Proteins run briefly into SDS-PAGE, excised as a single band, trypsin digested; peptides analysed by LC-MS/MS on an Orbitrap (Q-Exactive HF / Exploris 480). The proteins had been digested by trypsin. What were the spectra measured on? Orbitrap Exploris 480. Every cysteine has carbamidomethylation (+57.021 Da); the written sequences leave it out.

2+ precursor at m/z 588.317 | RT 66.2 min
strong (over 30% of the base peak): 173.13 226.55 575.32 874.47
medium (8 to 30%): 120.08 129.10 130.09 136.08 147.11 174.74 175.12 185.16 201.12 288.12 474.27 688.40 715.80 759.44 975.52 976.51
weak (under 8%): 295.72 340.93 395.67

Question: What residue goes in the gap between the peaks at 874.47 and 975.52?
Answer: Between the peaks lies a gap of 101.05, matching threonine (T), for which the residue mass is 101.05.

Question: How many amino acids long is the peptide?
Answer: 11 residues long.

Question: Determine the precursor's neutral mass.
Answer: 1174.619 Da, calculated as (m/z − 1.00728) × 2.

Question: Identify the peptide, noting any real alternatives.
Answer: SLTDAITGELR
Estimated confidence: almost certain
Also possible: none in contention

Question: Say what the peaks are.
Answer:
ion	m/z
y1	175.12
y4	474.27
y5	575.32
y6	688.40
y7	759.44
y8	874.47
y9	975.52
b2	201.12
a2	173.13
int. TDA	288.12

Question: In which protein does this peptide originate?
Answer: VPS9 domain-containing protein (FOMPIDRAFT_1035677, S8EDJ8, Fomitopsis schrenkii), residues 381 to 391.

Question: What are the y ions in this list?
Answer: y1, y4, y5, y6, y7, y8 and y9.

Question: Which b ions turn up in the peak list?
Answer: b2.

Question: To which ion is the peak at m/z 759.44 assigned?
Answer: The annotation at m/z 759.44 is y7, which stands for the last 7 residues (AITGELR), charge 1+.